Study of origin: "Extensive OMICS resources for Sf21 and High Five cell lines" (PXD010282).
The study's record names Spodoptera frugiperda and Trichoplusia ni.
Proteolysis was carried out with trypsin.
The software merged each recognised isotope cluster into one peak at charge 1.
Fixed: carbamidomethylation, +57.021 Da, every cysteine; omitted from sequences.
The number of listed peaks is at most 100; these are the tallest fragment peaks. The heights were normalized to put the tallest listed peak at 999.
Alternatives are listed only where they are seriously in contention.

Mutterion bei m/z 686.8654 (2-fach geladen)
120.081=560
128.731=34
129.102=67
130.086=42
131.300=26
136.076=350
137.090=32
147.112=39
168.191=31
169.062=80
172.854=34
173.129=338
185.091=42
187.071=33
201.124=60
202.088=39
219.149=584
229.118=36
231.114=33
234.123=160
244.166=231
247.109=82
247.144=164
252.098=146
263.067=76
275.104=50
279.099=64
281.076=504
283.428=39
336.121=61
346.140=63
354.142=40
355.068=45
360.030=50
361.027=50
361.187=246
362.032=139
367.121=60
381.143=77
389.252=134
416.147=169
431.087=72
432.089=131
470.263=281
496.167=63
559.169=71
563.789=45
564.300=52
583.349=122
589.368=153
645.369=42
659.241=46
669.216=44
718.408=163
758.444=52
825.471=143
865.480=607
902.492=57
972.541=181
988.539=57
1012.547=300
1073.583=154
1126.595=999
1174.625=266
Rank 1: FVNFFESLGGKK
Conf.: firm
Chemical formula: C66H97N15O17
Calculated mass: 1371.7187 Da
Error: -1.8 ppm
Measured neutral mass: 1371.716 Da
Labelled peaks:
1126.595: y10
865.480: y8
219.149: a2
120.081: imm F
173.129: internal SL-CO
1012.547: y9
361.187: b3
247.144: b2
718.408: y7
589.368: y6
389.252: y4
129.102: y1-H2O
201.124: internal SL
130.086: y1-NH3
147.112: y1